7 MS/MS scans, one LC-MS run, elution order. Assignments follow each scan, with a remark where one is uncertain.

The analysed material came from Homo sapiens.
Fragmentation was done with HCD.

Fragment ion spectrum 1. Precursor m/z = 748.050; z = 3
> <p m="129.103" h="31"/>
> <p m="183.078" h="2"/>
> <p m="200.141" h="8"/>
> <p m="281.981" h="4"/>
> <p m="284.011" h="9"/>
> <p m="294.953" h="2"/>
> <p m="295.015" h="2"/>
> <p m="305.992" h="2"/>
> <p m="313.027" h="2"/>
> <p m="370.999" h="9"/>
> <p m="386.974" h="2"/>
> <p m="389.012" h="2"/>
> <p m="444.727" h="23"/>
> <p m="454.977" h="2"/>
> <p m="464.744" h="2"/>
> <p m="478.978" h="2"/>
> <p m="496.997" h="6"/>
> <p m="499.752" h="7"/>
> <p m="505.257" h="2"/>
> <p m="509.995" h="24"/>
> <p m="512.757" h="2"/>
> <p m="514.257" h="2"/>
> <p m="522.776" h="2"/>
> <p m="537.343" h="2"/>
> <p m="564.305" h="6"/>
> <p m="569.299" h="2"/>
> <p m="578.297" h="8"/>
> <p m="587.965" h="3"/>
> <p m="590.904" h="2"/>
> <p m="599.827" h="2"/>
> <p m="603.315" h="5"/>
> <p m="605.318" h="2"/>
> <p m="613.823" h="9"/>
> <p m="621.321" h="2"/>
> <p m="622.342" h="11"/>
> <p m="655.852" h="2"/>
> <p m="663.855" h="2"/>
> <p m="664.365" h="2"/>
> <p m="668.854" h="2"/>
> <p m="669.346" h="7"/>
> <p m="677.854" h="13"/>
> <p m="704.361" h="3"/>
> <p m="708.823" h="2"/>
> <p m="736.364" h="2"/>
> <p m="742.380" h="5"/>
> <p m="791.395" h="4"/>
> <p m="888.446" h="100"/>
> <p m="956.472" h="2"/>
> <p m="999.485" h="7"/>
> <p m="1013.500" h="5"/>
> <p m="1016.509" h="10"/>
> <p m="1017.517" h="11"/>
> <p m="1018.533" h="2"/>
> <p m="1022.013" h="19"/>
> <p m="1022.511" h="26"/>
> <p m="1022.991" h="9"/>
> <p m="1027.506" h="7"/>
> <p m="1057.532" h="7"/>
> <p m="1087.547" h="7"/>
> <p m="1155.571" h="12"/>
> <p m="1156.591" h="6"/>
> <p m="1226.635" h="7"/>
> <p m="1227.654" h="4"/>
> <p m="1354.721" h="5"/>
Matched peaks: y(9) 888.45, y(1)-H2O 129.10, y(21)++ 13C 1022.51, y(9)++ 444.73, y(21)++ 1022.01, b(14)++ 677.85, y(10) 13C 1017.52, y(10) 1016.51, b(13)++ 613.82, b(2) 200.14, b(13) 1226.64, y(11) 1087.55, y(10)-NH3 999.49, y(22)++ 1057.53, b(14)-NH3++ 669.35, y(10)-H2O++ 499.75, y(21)-NH3++ 1013.50, parent-NH3+++ 742.38, b(14) 1354.72, y(6) 603.32, y(8) 791.40, y(7) 704.36, b(12)-H2O++ 569.30, b(14)-H2O++ 668.85, b(13)-NH3++ 605.32, b(11)-H2O++ 512.76
Match: KAPASEKGDGTLAQPSTSSQGPK - 90%

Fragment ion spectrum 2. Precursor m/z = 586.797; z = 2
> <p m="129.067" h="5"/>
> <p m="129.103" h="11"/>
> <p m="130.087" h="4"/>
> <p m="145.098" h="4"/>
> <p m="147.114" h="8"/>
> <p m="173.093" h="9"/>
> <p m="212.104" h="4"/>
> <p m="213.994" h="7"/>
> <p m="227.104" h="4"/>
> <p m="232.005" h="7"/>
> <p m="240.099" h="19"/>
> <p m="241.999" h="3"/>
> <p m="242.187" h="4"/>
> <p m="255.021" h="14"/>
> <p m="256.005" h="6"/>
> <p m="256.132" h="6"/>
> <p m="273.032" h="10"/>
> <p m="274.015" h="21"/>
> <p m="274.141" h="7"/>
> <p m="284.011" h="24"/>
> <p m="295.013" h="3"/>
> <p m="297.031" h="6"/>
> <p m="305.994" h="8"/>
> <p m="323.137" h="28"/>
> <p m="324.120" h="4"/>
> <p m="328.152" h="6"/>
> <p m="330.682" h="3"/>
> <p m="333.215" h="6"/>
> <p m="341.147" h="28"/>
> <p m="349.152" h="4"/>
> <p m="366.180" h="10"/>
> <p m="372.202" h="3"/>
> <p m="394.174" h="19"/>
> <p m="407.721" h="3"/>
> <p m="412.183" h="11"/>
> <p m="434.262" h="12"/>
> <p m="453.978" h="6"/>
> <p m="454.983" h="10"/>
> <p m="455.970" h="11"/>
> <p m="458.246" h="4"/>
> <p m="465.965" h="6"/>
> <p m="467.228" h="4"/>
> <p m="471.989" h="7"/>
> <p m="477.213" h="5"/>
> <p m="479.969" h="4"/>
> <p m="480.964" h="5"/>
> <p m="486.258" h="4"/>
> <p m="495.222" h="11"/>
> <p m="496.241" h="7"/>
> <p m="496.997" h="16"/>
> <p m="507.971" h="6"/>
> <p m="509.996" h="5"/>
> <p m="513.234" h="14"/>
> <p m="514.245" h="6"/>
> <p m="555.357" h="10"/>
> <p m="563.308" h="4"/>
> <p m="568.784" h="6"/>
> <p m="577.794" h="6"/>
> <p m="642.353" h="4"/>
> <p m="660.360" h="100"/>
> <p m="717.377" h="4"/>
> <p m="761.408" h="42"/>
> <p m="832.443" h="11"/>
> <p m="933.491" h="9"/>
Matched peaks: y(6) 660.36, y(7) 761.41, b(3) 341.15, b(3)-H2O 323.14, b(4)-H2O 394.17, b(2) 240.10, b(5) 513.23, y(4) 434.26, y(1)-H2O 129.10, b(4) 412.18, b(5)-H2O 495.22, y(8) 832.44, y(9) 933.49, internal TA 173.09, y(1) 147.11, internal TAT 274.14, internal TAT-H2O 256.13, internal TPE 328.15, parent-H2O++ 577.79, y(3) 333.22, y(5) 563.31, internal PE 227.10, b(3)-NH3 324.12, internal TA-CO 145.10, y(9)-H2O++ 458.25, y(6)-H2O 642.35, a(2) 212.10, y(1)-NH3 130.09, y(8)-H2O++ 407.72, y(7)-H2O++ 372.20, y(6)++ 330.68
Match: (pyro)-QQTATPETSVK - 99%

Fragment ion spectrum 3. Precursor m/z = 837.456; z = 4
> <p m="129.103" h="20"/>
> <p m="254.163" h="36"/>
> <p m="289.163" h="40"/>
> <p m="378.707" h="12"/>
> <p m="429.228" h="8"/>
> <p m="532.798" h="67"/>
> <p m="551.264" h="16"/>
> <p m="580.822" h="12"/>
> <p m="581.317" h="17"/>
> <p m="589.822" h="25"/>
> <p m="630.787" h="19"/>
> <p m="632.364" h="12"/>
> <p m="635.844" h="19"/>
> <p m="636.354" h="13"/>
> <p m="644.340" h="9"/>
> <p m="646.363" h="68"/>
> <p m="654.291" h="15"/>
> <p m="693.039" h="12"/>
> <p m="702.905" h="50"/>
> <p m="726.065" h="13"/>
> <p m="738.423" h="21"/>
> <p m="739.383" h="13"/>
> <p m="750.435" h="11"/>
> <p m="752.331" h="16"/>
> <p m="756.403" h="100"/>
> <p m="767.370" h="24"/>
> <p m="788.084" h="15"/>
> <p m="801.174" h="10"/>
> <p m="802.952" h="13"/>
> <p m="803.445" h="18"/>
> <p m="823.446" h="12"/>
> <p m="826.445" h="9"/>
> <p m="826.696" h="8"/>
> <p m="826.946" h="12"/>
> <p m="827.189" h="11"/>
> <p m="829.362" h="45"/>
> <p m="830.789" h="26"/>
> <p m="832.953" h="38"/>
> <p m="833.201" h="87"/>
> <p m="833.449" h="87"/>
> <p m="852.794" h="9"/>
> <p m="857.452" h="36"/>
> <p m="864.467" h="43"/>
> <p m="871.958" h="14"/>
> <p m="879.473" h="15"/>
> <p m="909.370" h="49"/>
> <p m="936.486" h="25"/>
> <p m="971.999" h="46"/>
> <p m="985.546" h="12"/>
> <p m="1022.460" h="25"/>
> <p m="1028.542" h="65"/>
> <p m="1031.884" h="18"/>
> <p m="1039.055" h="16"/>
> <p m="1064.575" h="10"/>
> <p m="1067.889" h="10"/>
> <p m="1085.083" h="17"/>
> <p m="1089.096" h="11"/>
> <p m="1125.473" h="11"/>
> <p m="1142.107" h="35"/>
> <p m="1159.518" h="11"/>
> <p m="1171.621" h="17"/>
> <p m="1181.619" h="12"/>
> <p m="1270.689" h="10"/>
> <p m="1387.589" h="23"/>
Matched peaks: y(8) 756.40, parent-NH3++++ 833.20, parent-NH3++++ 13C 833.45, b(12)++ 646.36, b(10)++ 532.80, y(20)++ 1028.54, b(13)++ 702.91, y(19)++ 972.00, b(24)+++ 864.47, parent-H2O++++ 832.95, b(2) 254.16, y(9) 857.45, y(22)++ 1142.11, b(23)+++ 830.79, b(9) 936.49, b(11)++ 589.82, b(14)++ 738.42, y(1)-H2O 129.10, y(13)++ 635.84, y(30)+++ 1031.88, y(21)++ 1085.08, y(12) 1171.62, b(19)++ 1039.06, b(8) 879.47, b(22)+++ 788.08, y(17)++ 871.96, y(8)-NH3 739.38, b(20)+++ 726.07, b(15)++ 802.95, y(10) 985.55, b(22)++ 1181.62, b(19)+++ 693.04, y(24)+++ 823.45, y(8)++ 378.71, b(7) 750.44, y(13) 1270.69, y(9)++ 429.23
Match: PRPAKAEEGKNILAESQKEVGEKTPGQAGQAK - 90%

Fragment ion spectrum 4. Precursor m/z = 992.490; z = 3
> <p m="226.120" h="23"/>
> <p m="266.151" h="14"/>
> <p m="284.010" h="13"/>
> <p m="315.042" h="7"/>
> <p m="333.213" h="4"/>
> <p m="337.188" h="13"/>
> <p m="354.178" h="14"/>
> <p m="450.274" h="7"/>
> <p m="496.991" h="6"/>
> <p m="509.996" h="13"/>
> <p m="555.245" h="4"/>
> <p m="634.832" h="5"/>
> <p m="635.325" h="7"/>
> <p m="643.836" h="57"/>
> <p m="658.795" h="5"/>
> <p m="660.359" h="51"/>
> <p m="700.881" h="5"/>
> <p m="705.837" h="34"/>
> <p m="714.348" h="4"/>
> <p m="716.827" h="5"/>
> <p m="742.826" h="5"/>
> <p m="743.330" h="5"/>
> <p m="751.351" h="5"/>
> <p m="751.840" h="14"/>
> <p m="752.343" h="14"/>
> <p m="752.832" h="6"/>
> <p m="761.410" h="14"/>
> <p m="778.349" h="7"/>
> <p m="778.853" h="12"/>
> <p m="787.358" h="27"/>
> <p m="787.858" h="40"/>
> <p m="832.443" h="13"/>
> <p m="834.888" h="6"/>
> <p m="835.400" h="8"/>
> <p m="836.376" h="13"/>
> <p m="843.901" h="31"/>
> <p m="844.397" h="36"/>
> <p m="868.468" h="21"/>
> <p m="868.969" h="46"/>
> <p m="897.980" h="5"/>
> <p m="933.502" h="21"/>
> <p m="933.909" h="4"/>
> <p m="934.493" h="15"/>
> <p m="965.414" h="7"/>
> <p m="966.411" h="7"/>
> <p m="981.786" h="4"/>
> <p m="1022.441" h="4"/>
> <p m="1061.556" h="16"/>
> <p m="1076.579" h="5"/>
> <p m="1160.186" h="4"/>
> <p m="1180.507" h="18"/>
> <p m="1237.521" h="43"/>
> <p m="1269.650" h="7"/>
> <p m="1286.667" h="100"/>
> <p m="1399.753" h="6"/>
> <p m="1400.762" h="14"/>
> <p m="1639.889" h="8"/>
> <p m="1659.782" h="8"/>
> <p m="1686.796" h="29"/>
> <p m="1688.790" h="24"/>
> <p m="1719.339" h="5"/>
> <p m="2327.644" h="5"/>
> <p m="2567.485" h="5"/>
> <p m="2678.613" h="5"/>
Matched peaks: y(12) 1286.67, y(12)++ 643.84, y(6) 660.36, internal GPA 226.12, y(9) 933.50, y(17)++ 868.47, y(10) 1061.56, y(7) 761.41, internal PQQ 354.18, internal PPA 266.15, internal PPAA 337.19, y(8) 832.44, y(12)-NH3++ 635.33, y(12)-NH3 1269.65, internal PPAAL 450.27, y(13) 1399.75, y(12)-H2O++ 634.83, y(3) 333.21
Match: (ac)-EGDRGGGPAEGSAGPPAALPQQTATPETSVK - 90%

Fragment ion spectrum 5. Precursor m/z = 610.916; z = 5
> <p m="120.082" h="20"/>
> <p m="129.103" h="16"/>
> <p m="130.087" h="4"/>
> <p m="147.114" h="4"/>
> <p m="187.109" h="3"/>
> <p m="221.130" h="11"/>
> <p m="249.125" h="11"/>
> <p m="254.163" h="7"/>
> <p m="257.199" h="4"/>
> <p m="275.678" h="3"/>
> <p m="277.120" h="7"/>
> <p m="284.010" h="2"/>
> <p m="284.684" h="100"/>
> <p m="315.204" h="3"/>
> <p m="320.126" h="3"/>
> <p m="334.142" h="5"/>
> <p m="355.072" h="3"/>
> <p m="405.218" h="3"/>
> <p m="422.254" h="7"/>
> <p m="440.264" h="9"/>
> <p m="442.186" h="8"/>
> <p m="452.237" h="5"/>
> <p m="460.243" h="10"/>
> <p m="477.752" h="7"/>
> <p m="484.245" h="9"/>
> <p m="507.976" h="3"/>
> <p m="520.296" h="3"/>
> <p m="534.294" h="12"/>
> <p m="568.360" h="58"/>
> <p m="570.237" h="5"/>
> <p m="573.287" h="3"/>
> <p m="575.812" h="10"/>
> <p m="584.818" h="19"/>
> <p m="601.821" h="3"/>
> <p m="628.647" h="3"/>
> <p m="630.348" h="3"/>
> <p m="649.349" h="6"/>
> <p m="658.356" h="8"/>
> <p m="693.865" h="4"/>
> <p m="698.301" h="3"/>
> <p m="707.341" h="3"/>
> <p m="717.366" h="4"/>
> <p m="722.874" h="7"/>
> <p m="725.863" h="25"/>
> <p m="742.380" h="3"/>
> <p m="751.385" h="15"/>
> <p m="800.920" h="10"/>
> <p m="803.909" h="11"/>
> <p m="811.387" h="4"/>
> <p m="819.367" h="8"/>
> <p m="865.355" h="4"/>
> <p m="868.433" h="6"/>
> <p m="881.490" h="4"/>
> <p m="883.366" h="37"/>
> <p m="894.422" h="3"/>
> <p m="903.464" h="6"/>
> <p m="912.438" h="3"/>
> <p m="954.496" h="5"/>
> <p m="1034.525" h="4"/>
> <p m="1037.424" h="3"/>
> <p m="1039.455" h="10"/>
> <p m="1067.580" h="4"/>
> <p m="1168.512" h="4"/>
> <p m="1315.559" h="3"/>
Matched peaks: y(5)++ 284.68, y(5) 568.36, y(13)++ 725.86, F immonium 120.08, b(11)++ 584.82, b(2)++ 129.10, b(14)++ 751.39, b(10)++ 534.29, internal TF-CO 221.13, y(15)++ 803.91, internal TF 249.13, b(11)-H2O++ 575.81, b(15)++ 800.92, y(13)+++ 484.25, b(12)++ 658.36, internal FE 277.12, internal PRPA 422.25, b(13)++ 722.87, b(9)++ 477.75, internal PR 254.16, y(16)++ 868.43, b(12)-H2O++ 649.35, internal FEG 334.14, b(9) 954.50, internal PM(ox)THS 570.24, b(2) 257.20, b(10) 1067.58, y(1)-NH3 130.09, y(13)-CH4SO++ 693.87, y(1) 147.11, y(8) 881.49, y(3) 315.20, b(14)-H2O++ 742.38
Match: KKPPSEASELTFEGVPM(ox)THSPTDPRPAK - 90%

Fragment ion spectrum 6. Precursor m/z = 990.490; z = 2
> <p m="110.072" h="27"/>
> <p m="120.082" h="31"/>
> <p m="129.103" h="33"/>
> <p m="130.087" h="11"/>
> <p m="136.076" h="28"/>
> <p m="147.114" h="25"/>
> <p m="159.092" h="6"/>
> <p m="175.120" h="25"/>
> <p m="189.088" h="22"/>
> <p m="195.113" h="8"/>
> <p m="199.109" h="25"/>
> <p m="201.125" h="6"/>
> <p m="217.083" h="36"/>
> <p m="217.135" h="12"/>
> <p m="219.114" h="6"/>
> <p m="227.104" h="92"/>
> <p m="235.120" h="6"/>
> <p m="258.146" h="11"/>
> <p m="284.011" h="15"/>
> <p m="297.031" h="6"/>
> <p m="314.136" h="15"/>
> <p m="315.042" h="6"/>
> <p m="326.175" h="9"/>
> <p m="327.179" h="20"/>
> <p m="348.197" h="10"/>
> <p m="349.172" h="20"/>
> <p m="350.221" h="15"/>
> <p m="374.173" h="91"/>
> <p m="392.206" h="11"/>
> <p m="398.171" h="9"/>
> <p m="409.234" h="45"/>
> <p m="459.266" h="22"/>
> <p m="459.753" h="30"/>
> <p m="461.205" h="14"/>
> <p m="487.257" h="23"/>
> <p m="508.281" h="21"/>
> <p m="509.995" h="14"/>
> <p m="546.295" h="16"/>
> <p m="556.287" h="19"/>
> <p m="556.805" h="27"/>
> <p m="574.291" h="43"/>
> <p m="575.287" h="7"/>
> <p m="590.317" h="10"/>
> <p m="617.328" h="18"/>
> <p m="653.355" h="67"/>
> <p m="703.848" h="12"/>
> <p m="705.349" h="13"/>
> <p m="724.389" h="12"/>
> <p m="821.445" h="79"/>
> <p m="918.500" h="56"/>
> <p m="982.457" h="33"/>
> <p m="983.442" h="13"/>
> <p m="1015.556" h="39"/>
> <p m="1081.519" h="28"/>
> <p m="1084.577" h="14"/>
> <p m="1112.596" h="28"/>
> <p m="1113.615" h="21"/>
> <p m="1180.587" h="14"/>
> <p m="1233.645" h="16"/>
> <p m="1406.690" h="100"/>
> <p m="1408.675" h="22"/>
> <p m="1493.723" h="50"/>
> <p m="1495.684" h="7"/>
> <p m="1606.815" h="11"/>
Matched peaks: y(12) 1406.69, b(2) 227.10, b(3) 374.17, y(13) 1493.72, b(5) 574.29, y(8) 982.46, y(1)-H2O 129.10, F immonium 120.08, y(9) 1081.52, Y immonium 136.08, a(2) 199.11, y(1) 147.11, b(4) 487.26, a(4) 459.27, y(3) 349.17, b(5)-H2O 556.29, a(5) 546.30, internal SPE 314.14, y(10) 1180.59, y(6) 705.35, y(12)++ 703.85, y(1)-NH3 130.09, y(14) 1606.82, y(5) 590.32, internal FLS 348.20, internal PEV 326.18, internal LS 201.13
Match: PEFLSPEVVNYDQISDK - 99%

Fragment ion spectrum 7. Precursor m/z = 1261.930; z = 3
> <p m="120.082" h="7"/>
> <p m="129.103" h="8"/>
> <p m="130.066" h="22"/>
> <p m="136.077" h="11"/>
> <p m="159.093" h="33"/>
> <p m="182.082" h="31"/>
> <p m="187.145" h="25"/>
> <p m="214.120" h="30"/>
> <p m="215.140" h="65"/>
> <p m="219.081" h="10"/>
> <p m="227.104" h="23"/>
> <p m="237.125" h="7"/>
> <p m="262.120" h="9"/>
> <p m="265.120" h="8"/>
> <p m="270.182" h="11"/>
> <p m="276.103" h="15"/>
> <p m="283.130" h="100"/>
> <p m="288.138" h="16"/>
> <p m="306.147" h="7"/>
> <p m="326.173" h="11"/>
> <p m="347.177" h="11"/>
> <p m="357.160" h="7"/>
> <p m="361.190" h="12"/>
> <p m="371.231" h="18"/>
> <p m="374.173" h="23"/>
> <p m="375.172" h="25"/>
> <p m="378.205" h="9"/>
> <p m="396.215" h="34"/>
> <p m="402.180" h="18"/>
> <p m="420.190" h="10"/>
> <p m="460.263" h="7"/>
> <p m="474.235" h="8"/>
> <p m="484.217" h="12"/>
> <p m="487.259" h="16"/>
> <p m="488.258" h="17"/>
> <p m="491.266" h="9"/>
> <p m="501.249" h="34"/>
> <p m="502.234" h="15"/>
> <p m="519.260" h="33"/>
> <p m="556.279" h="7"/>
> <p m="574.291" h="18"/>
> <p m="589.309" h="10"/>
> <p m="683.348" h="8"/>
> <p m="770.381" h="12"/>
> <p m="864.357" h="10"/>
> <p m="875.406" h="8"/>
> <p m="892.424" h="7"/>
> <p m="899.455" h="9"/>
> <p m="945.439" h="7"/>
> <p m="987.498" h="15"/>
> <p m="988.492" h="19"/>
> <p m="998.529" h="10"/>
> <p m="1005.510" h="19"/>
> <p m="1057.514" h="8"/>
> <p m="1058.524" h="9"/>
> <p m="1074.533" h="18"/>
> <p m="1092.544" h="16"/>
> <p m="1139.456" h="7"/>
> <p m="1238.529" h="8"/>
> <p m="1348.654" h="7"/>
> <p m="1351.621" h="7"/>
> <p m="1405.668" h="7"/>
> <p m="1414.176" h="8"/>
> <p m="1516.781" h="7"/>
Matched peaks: y(2) 283.13, internal IT 215.14, b(5)-H2O 501.25, y(3) 396.22, W immonium 159.09, b(5) 519.26, y(1) 182.08, b(2) 214.12, internal IT-CO 187.15, internal SMGV 375.17, internal PEF 374.17, internal PE 227.10, b(9)-NH3 988.49, b(9) 1005.51, b(10)-H2O 1074.53, internal GVIT 371.23, internal PEFLS 574.29, b(10) 1092.54, internal MGV 288.14, internal PEFL 487.26, b(9)-H2O 987.50, internal SMG 276.10, b(5)-NH3 502.23, b(3) 361.19, y(7) 770.38, Y immonium 136.08, internal PEV 326.17, internal GVI 270.18, internal NFGT 420.19, internal SM 219.08, internal NF 262.12, y(3)-H2O 378.21, a(5) 491.27, y(6) 683.35, y(2)-H2O 265.12, b(8)-NH3 875.41, b(25)++ 1414.18, b(14) 1516.78, b(24)++ 1348.65, b(8) 892.42, b(25)-NH3++ 1405.67, internal FGT 306.15, F immonium 120.08
Match: VNFGTPEFLSPEVVNYDQISDKTDMWSMGVITY selected as M+1 - 50% / VNFGTPEFLSPEVVN(deam)YDQISDKTDMWSMGVITY - 20% / VNFGTPEFLSPEVVNYDQ(deam)ISDKTDMWSMGVITY - 20%